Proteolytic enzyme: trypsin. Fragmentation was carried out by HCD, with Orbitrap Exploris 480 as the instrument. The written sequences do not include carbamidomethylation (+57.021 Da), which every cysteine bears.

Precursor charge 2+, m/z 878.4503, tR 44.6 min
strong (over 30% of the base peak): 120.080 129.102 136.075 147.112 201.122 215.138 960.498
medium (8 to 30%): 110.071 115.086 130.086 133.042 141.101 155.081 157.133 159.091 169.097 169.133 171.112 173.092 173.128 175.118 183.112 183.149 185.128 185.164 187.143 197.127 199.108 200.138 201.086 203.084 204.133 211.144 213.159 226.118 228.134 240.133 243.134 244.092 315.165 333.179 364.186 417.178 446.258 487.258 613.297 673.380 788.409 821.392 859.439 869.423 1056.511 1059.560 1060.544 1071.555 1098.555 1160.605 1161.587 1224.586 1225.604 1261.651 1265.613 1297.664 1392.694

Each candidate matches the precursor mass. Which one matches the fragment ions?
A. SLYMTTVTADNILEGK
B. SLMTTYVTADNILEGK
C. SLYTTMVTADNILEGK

Candidate A. Totals of matched b and y ions: 14 for A, 10 for B and 12 for C.

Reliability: very strong, 99%
Ions assigned:
136.08	immonium Y
129.10	y1-H2O+
960.50	y9+
201.12	b2+
147.11	y1+
364.19	b3+
173.13	a2+
130.09	y1-NH3+
1059.56	y10+
1160.61	y11+
204.13	y2+
1261.65	y12+
859.44	y8+
788.41	y7+
673.38	y6+
446.26	y4+
333.18	y3+
315.17	y3-H2O+
183.11	b2-H2O+
869.42	p-H2O++
1392.69	y13+